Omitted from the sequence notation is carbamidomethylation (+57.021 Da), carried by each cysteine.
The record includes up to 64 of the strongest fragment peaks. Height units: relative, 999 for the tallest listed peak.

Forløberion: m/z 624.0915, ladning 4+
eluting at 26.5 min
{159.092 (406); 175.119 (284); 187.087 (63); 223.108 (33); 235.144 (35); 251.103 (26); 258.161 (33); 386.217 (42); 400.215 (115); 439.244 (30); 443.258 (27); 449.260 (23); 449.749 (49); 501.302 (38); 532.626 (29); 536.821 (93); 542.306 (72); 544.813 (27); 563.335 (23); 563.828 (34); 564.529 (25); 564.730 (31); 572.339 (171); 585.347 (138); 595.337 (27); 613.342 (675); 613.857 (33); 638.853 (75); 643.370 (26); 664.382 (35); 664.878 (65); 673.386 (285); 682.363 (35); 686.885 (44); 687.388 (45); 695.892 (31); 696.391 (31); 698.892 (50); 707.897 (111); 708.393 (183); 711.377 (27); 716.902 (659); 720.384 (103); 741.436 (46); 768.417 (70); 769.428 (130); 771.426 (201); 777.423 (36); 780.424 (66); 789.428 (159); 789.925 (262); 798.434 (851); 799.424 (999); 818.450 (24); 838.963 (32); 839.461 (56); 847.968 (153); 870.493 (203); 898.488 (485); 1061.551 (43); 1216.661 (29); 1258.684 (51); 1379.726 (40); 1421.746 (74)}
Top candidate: RTVAGGAWVYSTTAAASVRSAVRR
ID confidence: 0.90
Other candidates: -
Modifications: none; Calculated monoisotopic mass: 2492.3360 Da; Intensity explained: 84%; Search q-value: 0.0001
What each peak is: 159.092 = Imm-W, 175.119 = y1, 223.108 = int YS-CO, 251.103 = int YS, 400.215 = b8++, 449.260 = y13+++, 449.749 = b9++, 501.302 = y9++, 532.626 = y15+++, 536.821 = y10++, 542.306 = b6, 563.335 = y11-H2O++, 563.828 = y11-NH3++, 572.339 = y11++, 585.347 = a7, 595.337 = b7-H2O, 613.342 = b7, 613.857 = y12-H2O++, 664.382 = y13-H2O++, 664.878 = y13-NH3++, 673.386 = y13++, 707.897 = y14-H2O++, 708.393 = y14-NH3++, 716.902 = y14++, 771.426 = a8, 789.428 = y15-H2O++, 789.925 = y15-NH3++, 798.434 = y15++, 799.424 = b8, 838.963 = y16-H2O++, 839.461 = y16-NH3++, 847.968 = y16++, 870.493 = a9, 898.488 = b9, 1061.551 = b10

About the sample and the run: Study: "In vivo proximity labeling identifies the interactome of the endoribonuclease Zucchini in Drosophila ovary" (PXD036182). Biological source: Drosophila melanogaster. Conditions of this sample: material: ovary; genotype: transgenic Zucchini-TurboID; treatment: bait: Zucchini-TurboID; extract: streptavidin-enriched biotinylated peptides. Peptides were produced with trypsin as the protease. Fragmentation by HCD; spectra measured on Orbitrap Eclipse.